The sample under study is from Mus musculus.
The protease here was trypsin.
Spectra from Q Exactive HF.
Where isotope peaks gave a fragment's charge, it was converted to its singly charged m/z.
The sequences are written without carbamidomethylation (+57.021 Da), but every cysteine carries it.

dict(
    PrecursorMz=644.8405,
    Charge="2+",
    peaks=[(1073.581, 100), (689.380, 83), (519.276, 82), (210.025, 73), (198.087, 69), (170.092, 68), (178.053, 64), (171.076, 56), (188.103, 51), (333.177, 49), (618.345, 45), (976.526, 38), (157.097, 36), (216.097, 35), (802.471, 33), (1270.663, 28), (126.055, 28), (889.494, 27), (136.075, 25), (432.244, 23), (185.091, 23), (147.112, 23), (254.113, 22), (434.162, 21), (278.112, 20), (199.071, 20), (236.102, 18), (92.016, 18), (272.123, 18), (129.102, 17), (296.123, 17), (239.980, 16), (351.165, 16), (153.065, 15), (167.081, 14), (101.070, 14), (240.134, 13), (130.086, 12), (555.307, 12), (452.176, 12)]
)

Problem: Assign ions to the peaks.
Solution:
ion	m/z
y1	147.112
y3	333.177
y4	432.244
y5	519.276
y6	618.345
y7	689.380
y8	802.471
y9	889.494
y10	976.526
y11	1073.581
b2	216.097
y1-H2O	129.102
y1-NH3	130.086
b2-H2O	198.087
b2-NH3	199.071
b3-NH3	296.123
a1	101.070
a2	188.103
internal VG	157.097
internal SP-H2O	167.081
internal SP	185.091
internal SPS-H2O	254.113
internal SPS	272.123

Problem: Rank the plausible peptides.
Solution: QSPSSLAVSVGEK
Est. probability: 99%

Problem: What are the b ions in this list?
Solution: b2.

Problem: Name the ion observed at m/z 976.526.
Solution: The ion observed at m/z 976.526 is y10. It represents the last 10 residues (SSLAVSVGEK), charge 1+.

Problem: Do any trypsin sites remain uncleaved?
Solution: Zero.